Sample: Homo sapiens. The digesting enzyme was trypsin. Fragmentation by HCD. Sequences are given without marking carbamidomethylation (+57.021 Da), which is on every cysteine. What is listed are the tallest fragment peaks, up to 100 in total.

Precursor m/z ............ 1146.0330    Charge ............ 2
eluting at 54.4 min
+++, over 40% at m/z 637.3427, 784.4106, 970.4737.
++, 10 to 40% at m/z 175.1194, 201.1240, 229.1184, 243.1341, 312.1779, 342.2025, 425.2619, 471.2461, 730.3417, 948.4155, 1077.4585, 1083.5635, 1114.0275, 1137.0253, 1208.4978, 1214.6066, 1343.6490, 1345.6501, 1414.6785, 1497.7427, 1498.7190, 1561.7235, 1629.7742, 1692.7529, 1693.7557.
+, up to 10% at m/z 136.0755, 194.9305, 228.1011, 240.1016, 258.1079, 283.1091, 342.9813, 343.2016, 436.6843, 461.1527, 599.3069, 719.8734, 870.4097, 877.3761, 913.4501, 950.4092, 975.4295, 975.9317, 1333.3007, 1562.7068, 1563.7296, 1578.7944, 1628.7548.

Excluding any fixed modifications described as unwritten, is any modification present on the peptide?
Yes. The peptide carries the following: oxidation on M7.

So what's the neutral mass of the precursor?
The neutral mass is 2290.051 Da, from (m/z − 1.00728) × 2.

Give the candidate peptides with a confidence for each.
DLLEQMM[+15.9949]AEMIGEFPDLHR (confident)

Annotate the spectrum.
175.1194 -> y1, 312.1779 -> y2, 425.2619 -> y3, 637.3427 -> y5, 784.4106 -> y6, 913.4501 -> y7, 970.4737 -> y8, 1083.5635 -> y9, 1214.6066 -> y10, 1343.6490 -> y11, 1414.6785 -> y12, 1561.7235 -> y13, 1692.7529 -> y14, 975.4295 -> y16^2, 229.1184 -> b2, 342.2025 -> b3, 471.2461 -> b4, 599.3069 -> b5, 730.3417 -> b6, 877.3761 -> b7, 948.4155 -> b8, 1077.4585 -> b9, 1208.4978 -> b10, 1628.7548 -> y14-CH4SO, 201.1240 -> a2, 1114.0275 -> p-CH4SO^2, 1137.0253 -> p-H2O^2, 243.1341 -> int. LE, 258.1079 -> int. EQ, 975.9317 -> y16^2 isotope, 1693.7557 -> y14 isotope

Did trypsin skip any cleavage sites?
No, none.

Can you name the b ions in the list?
b2, b3, b4, b5, b6, b7, b8, b9 and b10.

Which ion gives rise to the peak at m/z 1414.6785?
The ion at m/z 1414.6785 is y12, corresponding to the last 12 residues (AEMIGEFPDLHR), charge 1+.

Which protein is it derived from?
TraB domain-containing protein (TRABD, Q9H4I3), residues 235 to 253.